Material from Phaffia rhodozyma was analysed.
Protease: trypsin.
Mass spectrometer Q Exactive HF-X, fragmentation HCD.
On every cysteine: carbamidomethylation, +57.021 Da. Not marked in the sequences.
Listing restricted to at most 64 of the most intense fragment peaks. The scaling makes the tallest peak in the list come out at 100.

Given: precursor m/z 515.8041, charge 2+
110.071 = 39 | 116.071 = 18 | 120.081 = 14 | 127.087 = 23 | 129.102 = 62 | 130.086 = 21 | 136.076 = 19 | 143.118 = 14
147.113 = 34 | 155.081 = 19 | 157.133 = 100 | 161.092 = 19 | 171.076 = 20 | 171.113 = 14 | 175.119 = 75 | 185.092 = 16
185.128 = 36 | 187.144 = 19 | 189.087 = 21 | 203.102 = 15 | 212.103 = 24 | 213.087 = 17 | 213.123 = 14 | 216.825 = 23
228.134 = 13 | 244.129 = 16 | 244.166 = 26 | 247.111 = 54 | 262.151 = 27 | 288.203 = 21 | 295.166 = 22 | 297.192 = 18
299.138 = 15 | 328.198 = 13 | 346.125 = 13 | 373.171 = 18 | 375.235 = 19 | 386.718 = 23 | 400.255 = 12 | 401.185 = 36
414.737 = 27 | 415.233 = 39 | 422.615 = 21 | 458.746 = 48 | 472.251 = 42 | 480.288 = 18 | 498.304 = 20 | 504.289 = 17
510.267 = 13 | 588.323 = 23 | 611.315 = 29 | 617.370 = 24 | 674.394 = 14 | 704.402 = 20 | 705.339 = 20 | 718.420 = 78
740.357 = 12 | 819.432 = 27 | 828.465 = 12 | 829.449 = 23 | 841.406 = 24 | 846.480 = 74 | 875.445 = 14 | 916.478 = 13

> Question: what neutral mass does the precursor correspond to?
The expression (m/z − 1.00728) × 2 evaluates to 1029.594 Da.

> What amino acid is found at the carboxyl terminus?
R, that is, arginine.

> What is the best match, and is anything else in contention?
ALQTK[+114.0429]LSR [99%]

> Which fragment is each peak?
157.133 (a2); 718.420 (y5); 175.119 (y1); 846.480 (y6); 472.251 (internal-QTK[+114.0429]); 415.233 (y6-NH3 2+); 185.128 (b2); 414.737 (y6-H2O 2+); 262.151 (y2); 617.370 (y4); 829.449 (y6-NH3); 375.235 (y3); 480.288 (y7 2+); 828.465 (y6-H2O)

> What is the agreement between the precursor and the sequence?
The error is +0.5 ppm relative to the theoretical m/z of 515.8038.

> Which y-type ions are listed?
y1, y2, y3, y4, y5, y6 and y7.